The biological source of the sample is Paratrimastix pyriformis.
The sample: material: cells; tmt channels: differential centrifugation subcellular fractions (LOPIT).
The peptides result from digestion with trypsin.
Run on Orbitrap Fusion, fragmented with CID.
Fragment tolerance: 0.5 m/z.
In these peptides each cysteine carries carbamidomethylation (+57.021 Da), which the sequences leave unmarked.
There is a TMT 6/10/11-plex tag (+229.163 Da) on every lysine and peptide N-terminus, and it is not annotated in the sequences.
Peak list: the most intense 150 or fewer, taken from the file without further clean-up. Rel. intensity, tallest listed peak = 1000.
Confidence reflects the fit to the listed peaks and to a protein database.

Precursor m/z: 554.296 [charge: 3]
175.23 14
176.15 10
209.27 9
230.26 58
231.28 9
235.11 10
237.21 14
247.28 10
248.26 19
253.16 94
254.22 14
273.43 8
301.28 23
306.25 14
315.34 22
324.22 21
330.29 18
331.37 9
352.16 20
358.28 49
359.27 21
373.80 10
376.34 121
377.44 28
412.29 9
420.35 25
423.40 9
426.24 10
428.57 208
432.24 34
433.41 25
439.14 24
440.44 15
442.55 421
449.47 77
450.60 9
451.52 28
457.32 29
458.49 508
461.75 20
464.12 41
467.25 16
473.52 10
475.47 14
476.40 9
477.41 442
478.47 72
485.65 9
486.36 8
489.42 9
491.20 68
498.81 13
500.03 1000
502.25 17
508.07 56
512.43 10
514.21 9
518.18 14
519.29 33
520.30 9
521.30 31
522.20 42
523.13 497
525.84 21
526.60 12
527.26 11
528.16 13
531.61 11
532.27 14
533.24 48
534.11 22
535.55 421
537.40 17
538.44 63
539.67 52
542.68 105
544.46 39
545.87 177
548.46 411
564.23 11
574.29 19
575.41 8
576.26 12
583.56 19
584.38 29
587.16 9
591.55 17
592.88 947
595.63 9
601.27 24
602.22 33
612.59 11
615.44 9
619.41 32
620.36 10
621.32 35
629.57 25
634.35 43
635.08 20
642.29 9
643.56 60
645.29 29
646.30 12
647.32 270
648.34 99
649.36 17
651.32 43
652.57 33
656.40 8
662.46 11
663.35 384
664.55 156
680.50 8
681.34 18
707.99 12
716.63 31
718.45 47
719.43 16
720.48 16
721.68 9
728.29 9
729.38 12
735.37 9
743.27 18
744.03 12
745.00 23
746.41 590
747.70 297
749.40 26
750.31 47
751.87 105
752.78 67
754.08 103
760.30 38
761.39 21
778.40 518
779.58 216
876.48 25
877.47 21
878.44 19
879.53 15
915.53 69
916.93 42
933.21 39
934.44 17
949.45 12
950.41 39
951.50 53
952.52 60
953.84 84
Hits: {"AMSQVHDADTK": "99%"}
Modified residues: only the fixed ones | Share of listed intensity explained: 61% | Cleavages seen: 10 of 10 | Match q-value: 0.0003 | From protein: L-type lectin-like domain-containing protein (PAPYR_3401, A0ABQ8URN2) | Location: 390-400 | Order not fixed by the main ion series: none
Identified fragments: 500.03 -> b7^2+, 592.88 -> b9^2+, 746.41 -> b5, 778.40 -> y5, 458.49 -> y6^2+, 477.41 -> y2, 535.55 -> b8^2+, 442.55 -> b6^2+, 548.46 -> parent-H2O^3+, 663.35 -> y4, 647.32 -> b4, 779.58 -> y5 13C, 664.55 -> y4 13C, 376.34 -> y1, 648.34 -> b4 13C, 478.47 -> y2 13C, 915.53 -> y6, 358.28 -> y1-H2O, 432.24 -> b2, 519.29 -> b3, 377.44 -> y1 13C, 301.28 -> b1, 520.30 -> b3 13C